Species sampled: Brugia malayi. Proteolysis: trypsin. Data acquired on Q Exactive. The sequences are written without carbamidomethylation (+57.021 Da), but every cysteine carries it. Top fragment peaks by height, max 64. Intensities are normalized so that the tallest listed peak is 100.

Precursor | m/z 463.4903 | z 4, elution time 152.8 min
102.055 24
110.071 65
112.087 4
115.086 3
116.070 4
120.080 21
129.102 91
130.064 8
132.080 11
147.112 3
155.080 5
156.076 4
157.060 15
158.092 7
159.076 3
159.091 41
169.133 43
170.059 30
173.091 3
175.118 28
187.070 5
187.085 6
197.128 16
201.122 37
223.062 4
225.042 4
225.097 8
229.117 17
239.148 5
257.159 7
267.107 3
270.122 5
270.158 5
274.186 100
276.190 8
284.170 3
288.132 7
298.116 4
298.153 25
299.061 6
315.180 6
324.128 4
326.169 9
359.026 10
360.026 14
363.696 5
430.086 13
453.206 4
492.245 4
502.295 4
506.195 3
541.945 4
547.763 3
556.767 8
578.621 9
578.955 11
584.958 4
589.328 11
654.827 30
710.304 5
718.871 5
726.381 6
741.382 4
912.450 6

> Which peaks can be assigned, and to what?
ion	m/z
y_1 +R	175.12
y_2 +V	274.19
y_4 +ID	502.30
y_5 +S	589.33
y_6 +H	726.38
y_6++	363.70
y_8 +GE	912.45
y_9++ +A	492.25
y_10++ +E	556.77
y_12++ +PV	654.83
y_13++ +K	718.87
b_2 +VE	229.12
y_1-NH3	158.09
y_2-NH3	257.16
y_10-H2O++	547.76
a_2	201.12
int(GE-CO)	159.08
int(PV-CO)	169.13
int(GE)	187.07
int(PV)	197.13
int(HS)	225.10
int(EH)	267.11
int(WK)	315.18
int(GEH)	324.13
int(PVE)	326.17
int(HSID)	453.21
imm(E)	102.06
imm(H)	110.07
imm(R-NH3)	112.09
imm(W)	159.09

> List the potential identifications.
VEWKPVEAGEHSIDVR
Match confidence: firm
Other possibilities: nothing close